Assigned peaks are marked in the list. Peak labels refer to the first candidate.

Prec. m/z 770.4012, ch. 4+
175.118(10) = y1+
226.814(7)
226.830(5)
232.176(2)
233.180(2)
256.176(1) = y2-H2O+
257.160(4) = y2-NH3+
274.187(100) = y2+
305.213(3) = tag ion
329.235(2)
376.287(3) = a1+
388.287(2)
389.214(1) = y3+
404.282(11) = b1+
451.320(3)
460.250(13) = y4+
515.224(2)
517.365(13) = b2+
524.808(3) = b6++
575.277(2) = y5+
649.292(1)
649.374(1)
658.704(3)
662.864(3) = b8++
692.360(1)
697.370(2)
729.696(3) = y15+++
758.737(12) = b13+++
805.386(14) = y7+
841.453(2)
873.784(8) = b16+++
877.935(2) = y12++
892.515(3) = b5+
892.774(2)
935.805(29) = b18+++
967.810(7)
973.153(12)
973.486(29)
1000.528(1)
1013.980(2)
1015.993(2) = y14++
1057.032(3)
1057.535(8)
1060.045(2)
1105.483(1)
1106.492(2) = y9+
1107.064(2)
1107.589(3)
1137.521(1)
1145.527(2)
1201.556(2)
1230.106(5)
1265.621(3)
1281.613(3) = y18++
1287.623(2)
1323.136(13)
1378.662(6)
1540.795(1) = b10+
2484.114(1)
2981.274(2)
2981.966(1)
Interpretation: [TMTpro]-VLPYDRFETDK[TMTpro]WDVMDADVR
Conf.: very strong
Modifications: a TMTpro tag on the N-terminus and a TMTpro tag on K11
Calculated mass: 3077.5778 Da
Precursor error: -0.7 ppm
Bonds covered: 13 of 19
Observed mass: 3077.576 Da
Stretches of unproven order: P3-D5, F7-E8, T9-D10, W12-D13, V14-M15

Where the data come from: Proteins were subjected to digestion with trypsin. The spectra were recorded on Orbitrap Fusion Lumos.